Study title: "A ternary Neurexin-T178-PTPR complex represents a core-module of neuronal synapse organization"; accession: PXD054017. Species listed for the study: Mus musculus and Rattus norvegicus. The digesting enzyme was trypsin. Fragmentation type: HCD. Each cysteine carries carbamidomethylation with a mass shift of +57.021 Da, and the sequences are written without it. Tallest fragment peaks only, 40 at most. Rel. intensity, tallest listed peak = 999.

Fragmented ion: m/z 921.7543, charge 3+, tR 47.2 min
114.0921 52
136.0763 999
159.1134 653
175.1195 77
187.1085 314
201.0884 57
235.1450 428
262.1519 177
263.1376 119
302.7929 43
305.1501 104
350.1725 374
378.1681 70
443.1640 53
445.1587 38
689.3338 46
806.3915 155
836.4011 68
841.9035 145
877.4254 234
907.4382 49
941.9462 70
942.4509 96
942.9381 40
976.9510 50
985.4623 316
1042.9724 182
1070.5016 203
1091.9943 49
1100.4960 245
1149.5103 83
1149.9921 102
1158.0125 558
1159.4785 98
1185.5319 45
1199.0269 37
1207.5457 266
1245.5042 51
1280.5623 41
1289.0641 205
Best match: SVYVDDDSEAAGNRVDYAFNTNANR
Match probability: 0.99
PTMs: none | Molecular formula: C115H171N35O45 | Order not shown by the fragments: S1-V2, G12-V15, N20-N24
Ion assignments:
114.0921 52 ?
136.0763 999 Imm-Y
159.1134 653 a2+
175.1195 77 y1+
187.1085 314 b2+
201.0884 57 int(EA)
235.1450 428 int(VY-CO)
262.1519 177 ?
263.1376 119 int(VY)
302.7929 43 ?
305.1501 104 ?
350.1725 374 b3+
378.1681 70 int(YVD)
443.1640 53 ?
445.1587 38 int(VDDD)
689.3338 46 y6+
806.3915 155 y14++
836.4011 68 y7+
841.9035 145 y15++
877.4254 234 y16++
907.4382 49 y8+
941.9462 70 y17++
942.4509 96 y17++ 13C
942.9381 40 ?
976.9510 50 y18-NH3++
985.4623 316 y18++
1042.9724 182 y19++
1070.5016 203 y9+
1091.9943 49 y20-NH3++
1100.4960 245 y20++
1149.5103 83 ?
1149.9921 102 ?
1158.0125 558 y21++
1159.4785 98 ?
1185.5319 45 y10+
1199.0269 37 y22-NH3++
1207.5457 266 y22++
1245.5042 51 ?
1280.5623 41 y23-NH3++
1289.0641 205 y23++